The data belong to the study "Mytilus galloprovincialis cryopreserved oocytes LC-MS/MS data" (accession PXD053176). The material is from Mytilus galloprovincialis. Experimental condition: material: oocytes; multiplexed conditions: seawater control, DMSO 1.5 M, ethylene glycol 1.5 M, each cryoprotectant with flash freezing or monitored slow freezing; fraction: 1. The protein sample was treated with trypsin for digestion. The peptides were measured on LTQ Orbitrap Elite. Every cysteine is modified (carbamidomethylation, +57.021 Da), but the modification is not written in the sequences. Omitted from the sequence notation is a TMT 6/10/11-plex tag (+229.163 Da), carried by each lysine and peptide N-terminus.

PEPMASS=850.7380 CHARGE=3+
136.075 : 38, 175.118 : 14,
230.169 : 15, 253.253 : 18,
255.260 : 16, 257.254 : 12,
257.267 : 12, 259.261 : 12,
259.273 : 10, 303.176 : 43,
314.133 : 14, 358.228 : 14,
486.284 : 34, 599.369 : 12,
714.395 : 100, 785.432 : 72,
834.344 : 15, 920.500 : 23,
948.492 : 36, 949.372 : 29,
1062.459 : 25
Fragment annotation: imm. Y = 136.075, y1+ = 175.118, cleaved tag = 230.169, y2+ = 303.176, int PTD = 314.133, b1+ = 358.228, b2+ = 486.284, b3+ = 599.369, b4+ = 714.395, b5+ = 785.432, y6+ = 834.344, a6+ = 920.500, b6+ = 948.492, y7+ = 949.372, y8+ = 1062.459
Best hit: QQIDAYPTDNLLDQQCDQR [99%]
Chemical formula: C103[13C]4H169N30[15N]O39S
Monoisotopic mass: 2549.2019 Da
Explained intensity: 86%
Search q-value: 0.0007